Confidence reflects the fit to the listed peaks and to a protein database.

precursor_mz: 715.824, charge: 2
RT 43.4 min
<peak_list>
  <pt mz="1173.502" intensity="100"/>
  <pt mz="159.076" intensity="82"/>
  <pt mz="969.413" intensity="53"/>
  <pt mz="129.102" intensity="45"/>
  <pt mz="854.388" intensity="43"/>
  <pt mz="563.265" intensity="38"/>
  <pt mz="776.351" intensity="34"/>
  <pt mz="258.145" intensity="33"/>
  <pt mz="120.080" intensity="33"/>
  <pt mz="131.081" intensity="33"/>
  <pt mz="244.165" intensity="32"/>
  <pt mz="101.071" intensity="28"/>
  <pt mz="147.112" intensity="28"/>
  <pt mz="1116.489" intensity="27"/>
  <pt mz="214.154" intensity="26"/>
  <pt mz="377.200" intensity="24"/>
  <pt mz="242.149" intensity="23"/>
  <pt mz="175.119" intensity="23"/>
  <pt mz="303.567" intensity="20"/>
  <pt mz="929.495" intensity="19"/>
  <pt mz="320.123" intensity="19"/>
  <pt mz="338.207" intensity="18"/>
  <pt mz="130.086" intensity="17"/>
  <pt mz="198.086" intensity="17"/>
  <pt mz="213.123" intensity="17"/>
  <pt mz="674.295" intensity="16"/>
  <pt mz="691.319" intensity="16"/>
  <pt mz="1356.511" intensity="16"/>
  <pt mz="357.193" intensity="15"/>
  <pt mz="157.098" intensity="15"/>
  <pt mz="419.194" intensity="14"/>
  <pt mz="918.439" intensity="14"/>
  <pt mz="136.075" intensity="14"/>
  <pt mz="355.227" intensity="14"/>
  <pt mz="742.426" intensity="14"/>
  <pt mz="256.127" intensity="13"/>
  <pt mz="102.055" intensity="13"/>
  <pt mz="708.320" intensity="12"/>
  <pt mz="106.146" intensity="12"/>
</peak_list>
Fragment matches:
- y1 +K, 147.11
- y3 +TE, 377.20
- y5 +GE, 563.27
- y6 +Q, 691.32
- y7 +Y, 854.39
- y8 +D, 969.41
- y9 +F, 1116.49
- y10 +G, 1173.50
- b2 +SA, 159.08
- b3 +V, 258.15
- y1-H2O, 129.10
- y1-NH3, 130.09
- y6-NH3, 674.30
- a2, 131.08
- VG internal, 157.10
- GFD internal, 320.12
- VGFD internal, 419.19
- imm. Q, 101.07
- imm. E, 102.06
- imm. F, 120.08
- imm. Y, 136.08
Top candidate: SAVGFDYQGETEK
Posterior probability: 0.99
Theoretical neutral mass: 1429.6361 Da
Backbone bonds with an ion: 9 of 12
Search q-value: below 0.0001
Protein match: Src substrate cortactin (CTTN, Q1RMR3)
Position in protein: 172-184
Protein's organism: Bos taurus
Precursor neutral mass: 1429.633 Da
Stretches of unproven order: S1-A2, G9-E10, T11-E12

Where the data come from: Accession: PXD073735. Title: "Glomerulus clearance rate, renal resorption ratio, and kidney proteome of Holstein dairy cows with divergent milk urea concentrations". The sample was prepared from Bos taurus. Sample conditions: strain: German Holstein; material: kidney cortex and medulla; medium: total mixed ration, 15% crude protein. The peptides result from digestion with trypsin. Measurements were performed with Q Exactive HF as the instrument.